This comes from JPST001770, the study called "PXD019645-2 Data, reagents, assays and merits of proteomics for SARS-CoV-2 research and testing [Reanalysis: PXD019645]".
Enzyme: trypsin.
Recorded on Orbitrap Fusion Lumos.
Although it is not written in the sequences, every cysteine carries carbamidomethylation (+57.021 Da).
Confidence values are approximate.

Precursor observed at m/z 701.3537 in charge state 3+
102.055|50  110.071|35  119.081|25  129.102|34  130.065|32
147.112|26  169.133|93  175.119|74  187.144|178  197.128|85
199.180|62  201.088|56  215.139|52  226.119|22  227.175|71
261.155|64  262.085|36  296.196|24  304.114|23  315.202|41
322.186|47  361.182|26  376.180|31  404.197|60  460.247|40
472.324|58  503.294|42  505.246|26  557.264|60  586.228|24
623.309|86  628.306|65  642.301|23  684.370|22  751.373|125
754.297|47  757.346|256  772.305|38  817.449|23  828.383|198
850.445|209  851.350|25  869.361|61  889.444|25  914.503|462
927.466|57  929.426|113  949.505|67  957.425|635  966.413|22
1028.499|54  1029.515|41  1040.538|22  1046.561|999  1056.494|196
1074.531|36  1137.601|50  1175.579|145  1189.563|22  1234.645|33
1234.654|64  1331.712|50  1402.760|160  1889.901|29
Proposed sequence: REAAEAEAEVPVVQYVGER [secure]
Modifications: none
Molecular formula: C90H144N26O32
Calculated monoisotopic mass: 2101.0440 Da
Error: -2.2 ppm
Bond coverage: 13 of 18
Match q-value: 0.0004
Observed mass: 2101.039 Da
Residues whose order the peaks leave open: R1-E5, G17-E18
Interpreted peaks: 175.119: y1 +R, 361.182: y3 +GE, 460.247: y4 +V, 623.309: y5 +Y, 751.373: y6 +Q, 850.445: y7 +V, 949.505: y8 +V, 1046.561: y9 +P, 557.264: b5, 628.306: b6 +A, 757.346: b7 +E, 828.383: b8 +A, 957.425: b9 +E, 1056.494: b10 +V, 929.426: a9, 1028.499: a10, 169.133: int. VP-CO, 197.128: int. VP, 201.088: int. EA, 296.196: int. VPV, 102.055: Imm-E
Another precursor seems to contribute: EMTHSWPPPLTAIHTPCK (3+, m/z 701.68): 147.112: y1, 404.197: y3, 505.246: y4, 586.228: b5, 642.301: y5, 772.305: b6, 869.361: b7, 927.466: y8, 966.413: b8, 1137.601: y10, 1234.654: y11, 1331.712: y12